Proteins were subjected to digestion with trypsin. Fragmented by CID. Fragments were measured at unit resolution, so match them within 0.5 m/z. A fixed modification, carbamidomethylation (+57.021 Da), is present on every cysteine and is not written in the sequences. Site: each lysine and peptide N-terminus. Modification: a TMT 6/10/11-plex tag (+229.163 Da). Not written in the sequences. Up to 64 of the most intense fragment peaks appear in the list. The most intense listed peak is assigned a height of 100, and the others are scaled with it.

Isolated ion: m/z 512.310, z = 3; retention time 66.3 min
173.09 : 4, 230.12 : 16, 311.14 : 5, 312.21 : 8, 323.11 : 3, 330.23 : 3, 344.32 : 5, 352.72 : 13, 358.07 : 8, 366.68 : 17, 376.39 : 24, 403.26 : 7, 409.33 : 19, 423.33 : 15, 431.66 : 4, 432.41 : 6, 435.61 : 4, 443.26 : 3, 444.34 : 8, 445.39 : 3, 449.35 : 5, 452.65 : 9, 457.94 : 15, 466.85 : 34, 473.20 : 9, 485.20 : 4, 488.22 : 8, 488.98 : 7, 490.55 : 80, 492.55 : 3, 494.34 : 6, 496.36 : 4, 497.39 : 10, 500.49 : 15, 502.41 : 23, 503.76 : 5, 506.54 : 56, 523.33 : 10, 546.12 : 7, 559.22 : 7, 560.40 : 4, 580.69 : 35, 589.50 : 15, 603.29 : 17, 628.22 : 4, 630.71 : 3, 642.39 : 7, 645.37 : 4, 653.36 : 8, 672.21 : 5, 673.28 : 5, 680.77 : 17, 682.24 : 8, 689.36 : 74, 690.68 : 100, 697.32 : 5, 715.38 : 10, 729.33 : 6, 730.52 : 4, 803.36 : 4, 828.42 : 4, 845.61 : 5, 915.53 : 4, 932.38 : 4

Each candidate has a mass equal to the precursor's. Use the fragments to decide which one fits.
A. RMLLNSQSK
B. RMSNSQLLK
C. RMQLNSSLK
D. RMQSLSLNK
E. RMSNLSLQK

Choice D (RMQSLSLNK). Matched b and y fragment ions: 4 for A, 8 for B, 7 for C, 15 for D and 4 for E.

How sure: high
Peak identities: 366.68 -> b4^2+, 376.39 -> y1, 423.33 -> b5^2+, 457.94 -> b6-H2O^2+, 466.85 -> b6^2+, 490.55 -> y2, 500.49 -> b2-NH3, 506.54 -> precursor-H2O^3+, 523.33 -> b7^2+, 580.69 -> b8^2+, 603.29 -> y3, 645.37 -> b3, 690.68 -> y4, 845.61 -> b5